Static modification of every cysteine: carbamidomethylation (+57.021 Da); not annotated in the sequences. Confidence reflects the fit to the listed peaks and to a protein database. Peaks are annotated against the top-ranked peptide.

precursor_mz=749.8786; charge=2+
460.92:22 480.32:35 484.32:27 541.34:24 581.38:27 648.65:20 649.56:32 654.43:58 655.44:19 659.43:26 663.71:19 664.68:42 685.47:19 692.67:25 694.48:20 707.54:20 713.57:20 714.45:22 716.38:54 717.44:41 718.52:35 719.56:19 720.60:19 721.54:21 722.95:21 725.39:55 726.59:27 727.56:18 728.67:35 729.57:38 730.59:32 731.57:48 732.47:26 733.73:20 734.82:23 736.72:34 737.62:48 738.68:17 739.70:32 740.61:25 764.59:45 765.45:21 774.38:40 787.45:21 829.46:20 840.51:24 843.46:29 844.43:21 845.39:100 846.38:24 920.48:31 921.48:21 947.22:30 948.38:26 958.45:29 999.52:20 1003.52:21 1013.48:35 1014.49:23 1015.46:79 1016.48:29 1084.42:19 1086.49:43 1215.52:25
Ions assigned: 659.43 y4, 774.38 y5, 845.39 y6, 958.45 y7, 1015.46 y8, 1086.49 y9, 1215.52 y10, 484.32 b5, 541.34 b6, 654.43 b7, 725.39 b8, 840.51 b9, 1003.52 b10, 655.44 b7 isotope, 726.59 b8 isotope, 846.38 y6 isotope, 1016.48 y8 isotope
Candidate peptides:
* VAIEAGIADYWYK (secure)
Precursor mass error: -5.2 ppm; Explained intensity: 34%; Bond coverage: 8 of 12; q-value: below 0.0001; Precursor neutral mass: 1497.743 Da

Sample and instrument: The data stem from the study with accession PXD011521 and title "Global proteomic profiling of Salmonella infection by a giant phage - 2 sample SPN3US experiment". The digestion used trypsin. The measurements were made on LTQ Orbitrap Velos. Fragment masses are of low resolution, good to about 0.5 m/z.